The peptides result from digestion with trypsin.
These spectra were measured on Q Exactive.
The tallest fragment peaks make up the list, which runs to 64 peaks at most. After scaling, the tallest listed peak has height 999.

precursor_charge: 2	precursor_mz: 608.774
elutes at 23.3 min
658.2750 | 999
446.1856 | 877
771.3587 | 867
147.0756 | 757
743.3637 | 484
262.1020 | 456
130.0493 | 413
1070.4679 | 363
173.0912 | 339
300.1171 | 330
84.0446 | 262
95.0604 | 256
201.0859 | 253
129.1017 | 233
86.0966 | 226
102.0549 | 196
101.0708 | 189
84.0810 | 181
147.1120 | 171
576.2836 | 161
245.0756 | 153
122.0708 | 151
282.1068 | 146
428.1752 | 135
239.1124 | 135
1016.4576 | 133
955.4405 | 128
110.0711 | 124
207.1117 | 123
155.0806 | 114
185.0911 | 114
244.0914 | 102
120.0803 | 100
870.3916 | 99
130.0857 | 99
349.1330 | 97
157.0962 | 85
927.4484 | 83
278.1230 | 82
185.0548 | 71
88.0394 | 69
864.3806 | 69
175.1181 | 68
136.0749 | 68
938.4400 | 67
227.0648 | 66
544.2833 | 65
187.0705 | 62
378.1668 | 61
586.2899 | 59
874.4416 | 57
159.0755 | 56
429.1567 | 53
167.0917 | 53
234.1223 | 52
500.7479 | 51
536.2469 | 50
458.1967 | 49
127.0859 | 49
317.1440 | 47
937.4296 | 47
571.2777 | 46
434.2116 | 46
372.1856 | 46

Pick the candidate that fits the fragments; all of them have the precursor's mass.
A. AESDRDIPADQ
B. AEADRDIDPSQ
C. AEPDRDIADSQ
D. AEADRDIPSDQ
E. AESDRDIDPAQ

Pick D, AEADRDIPSDQ.

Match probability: 0.99
Ions assigned:
| m/z | ion |
|---|---|
| 658.28 | b6 |
| 446.19 | y4 |
| 771.36 | b7 |
| 147.08 | y1 |
| 743.36 | a7 |
| 262.10 | y2 |
| 130.05 | y1-NH3 |
| 1070.47 | b10 |
| 173.09 | a2 |
| 300.12 | int(PSD) |
| 84.04 | imm. E-H2O |
| 201.09 | b2 |
| 86.10 | imm. L/I |
| 102.05 | imm. E |
| 101.07 | imm. Q |
| 245.08 | y2-NH3 |
| 282.11 | int(PSD-H2O) |
| 428.18 | y4-H2O |
| 1016.46 | y9 |
| 955.44 | b9 |
| 185.09 | int(PS) |
| 244.09 | y2-H2O |
| 349.13 | y3 |
| 157.10 | int(PS-CO) |
| 927.45 | a9 |
| 88.04 | imm. D |
| 187.07 | int(AD) |
| 159.08 | int(AD-CO) |
| 429.16 | y4-NH3 |
| 458.20 | int(ADRD) |
| 937.43 | b9-H2O |